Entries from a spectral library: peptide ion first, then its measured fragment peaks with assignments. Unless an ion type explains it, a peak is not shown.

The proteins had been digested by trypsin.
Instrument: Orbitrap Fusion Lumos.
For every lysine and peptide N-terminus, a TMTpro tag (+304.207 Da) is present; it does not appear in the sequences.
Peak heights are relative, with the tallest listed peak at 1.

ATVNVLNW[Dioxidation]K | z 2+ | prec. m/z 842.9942
305.214/0.470 (cleaved tag), 348.257/0.165 (a1)
376.253/0.409 (b1), 451.320/1.000 (y1)
477.300/0.387 (b2), 548.374/0.216 (a3)
558.358/0.131 (b3-H2O), 576.368/0.187 (b3)
652.364/0.256 (y2-NH3), 669.390/0.182 (y2)
690.409/0.652 (b4), 783.435/0.421 (y3)
789.475/0.435 (b5), 896.519/0.310 (y4)
902.567/0.134 (b6), 1109.630/0.154 (y6)
Assignment confidence: probable

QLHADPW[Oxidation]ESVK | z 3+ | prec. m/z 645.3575
272.138/0.142 (int PW[Oxidation]-CO), 300.133/0.157 (int PW[Oxidation])
305.214/0.088 (cleaved tag), 324.128/0.062 (int HAD)
332.124/0.049 (int W[Oxidation]E), 342.211/0.267 (b3(2+))
377.730/0.079 (b4(2+)), 429.173/0.148 (int PW[Oxidation]E)
433.272/0.318 (b1), 435.242/1.000 (b5(2+))
451.319/0.511 (y1), 475.766/0.083 (y5-H2O(2+))
483.768/0.106 (b6(2+)), 518.362/0.080 (a2)
533.297/0.125 (y6(2+)), 546.356/0.371 (b2)
550.389/0.138 (y2), 584.806/0.114 (b7(2+))
637.421/0.360 (y3), 649.324/0.087 (b8(2+))
683.414/0.175 (b3), 748.451/0.068 (y4-H2O)
754.452/0.052 (b4), 766.460/0.387 (y4)
869.477/0.428 (b5), 968.529/0.122 (y5)
1065.587/0.168 (y6)
Assignment confidence: probable